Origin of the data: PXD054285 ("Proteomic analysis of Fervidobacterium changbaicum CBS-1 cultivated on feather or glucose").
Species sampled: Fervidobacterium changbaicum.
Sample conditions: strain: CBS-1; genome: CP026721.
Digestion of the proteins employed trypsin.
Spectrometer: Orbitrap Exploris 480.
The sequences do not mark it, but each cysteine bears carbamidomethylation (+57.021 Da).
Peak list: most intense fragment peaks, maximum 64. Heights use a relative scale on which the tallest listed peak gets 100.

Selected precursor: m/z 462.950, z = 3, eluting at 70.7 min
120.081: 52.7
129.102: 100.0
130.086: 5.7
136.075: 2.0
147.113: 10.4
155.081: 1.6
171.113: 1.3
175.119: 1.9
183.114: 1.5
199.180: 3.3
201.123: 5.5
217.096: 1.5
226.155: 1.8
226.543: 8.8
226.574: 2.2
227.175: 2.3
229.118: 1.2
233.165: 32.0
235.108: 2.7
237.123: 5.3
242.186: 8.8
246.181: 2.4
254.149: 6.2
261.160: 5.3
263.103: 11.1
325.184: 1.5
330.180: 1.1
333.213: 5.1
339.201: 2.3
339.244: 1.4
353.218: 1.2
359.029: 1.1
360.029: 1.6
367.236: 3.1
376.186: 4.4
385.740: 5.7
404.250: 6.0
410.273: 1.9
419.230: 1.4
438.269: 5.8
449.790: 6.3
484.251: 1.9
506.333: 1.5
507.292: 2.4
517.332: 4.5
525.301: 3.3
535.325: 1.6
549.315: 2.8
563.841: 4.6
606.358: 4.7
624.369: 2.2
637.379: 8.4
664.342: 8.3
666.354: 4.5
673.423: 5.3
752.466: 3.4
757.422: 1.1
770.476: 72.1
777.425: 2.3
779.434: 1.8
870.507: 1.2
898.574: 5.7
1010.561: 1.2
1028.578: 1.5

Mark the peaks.
y1 +K 147.113; y2 +V 246.181; y3 +S 333.213; y4 +A 404.250; y5 +L 517.332; y7 +GV 673.423; y8 +P 770.476; y8^2 385.740; y9 +K 898.574; y9^2 449.790; y10^2 +L 506.333; y11^2 +D 563.841; y12^2 +F 637.379; b2 +IF 261.160; b3 +D 376.186; b8 870.507; y1-H2O 129.102; y1-NH3 130.086; y8-H2O 752.466; a2 233.165; PG internal 155.081; DL-CO internal 201.123; KP internal 226.155; DL internal 229.118; FD-CO internal 235.108; LK internal 242.186; PGV internal 254.149; FD internal 263.103; PGVL internal 367.236; PGVLA internal 438.269; PGVLAS internal 525.301; imm. F 120.081

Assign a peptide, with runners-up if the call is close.
1. IFDLKPGVLASVK [99%]